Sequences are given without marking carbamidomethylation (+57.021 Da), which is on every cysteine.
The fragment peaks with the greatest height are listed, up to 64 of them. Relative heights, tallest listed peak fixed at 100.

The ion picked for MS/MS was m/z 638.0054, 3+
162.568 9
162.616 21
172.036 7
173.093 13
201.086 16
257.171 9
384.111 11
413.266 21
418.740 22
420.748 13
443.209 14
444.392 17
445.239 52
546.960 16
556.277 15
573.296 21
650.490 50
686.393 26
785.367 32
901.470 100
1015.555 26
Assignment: AEELINDLLSQIQSPNK
How sure: 65%
Also possible: AEELINDILSQIQSPNK 25%
The sequence fits with Ile and with Leu.
Observed mass: 1910.994 Da
Peak identities (best match): 901.47 is y(8)+, 445.24 is y(4)+, 785.37 is b(7)+, 573.30 is y(5)+, 201.09 is b(2)+, 556.28 is y(5)-NH3+, 443.21 is b(4)+, 173.09 is a(2)+

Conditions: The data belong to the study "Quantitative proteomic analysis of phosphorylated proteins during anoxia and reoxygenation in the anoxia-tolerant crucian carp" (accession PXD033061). The sample material stems from Carassius carassius. Experimental condition: material: brain; extract: phosphopeptides (TiO2 enrichment). The sample was digested using trypsin. MS/MS acquired on Q Exactive.